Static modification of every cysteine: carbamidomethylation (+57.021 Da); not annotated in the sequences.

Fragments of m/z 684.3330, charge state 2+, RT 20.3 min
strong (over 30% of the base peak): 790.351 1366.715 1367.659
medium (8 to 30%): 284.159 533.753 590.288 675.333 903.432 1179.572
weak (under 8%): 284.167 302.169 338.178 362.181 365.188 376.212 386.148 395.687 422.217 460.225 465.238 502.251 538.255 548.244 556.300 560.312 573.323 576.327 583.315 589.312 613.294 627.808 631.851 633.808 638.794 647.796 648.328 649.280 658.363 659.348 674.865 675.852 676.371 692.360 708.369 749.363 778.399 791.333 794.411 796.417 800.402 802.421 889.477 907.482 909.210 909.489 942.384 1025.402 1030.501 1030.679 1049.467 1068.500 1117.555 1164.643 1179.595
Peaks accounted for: 338.178: y2 +YR; 538.255: y4 +AE; 675.333: y5 +H; 790.351: y6 +D; 903.432: y7 +I; 533.753: y8 2+ +Y; 1179.572: y9 +L; 590.288: y9 2+; 633.808: y10 2+ +S; 302.169: b3 +TSL; 465.238: b4 +Y; 1030.501: b9; 1049.467: y8-NH3; 284.159: b3-H2O; 560.312: b5-H2O; 1367.659: p
Match: TSLYIDHAEYR
Confidence: confident, 99%
Matched intensity: 56%
Bond coverage: 8 of 10
Source protein: CMP/dCMP-type deaminase domain-containing protein (A0A8K9V9G2)
Residues: 73-83
Precursor neutral mass: 1366.651 Da

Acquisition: The sample: organism: Oncorhynchus mykiss. The enzyme used for digestion was trypsin. Acquired on timsTOF Pro.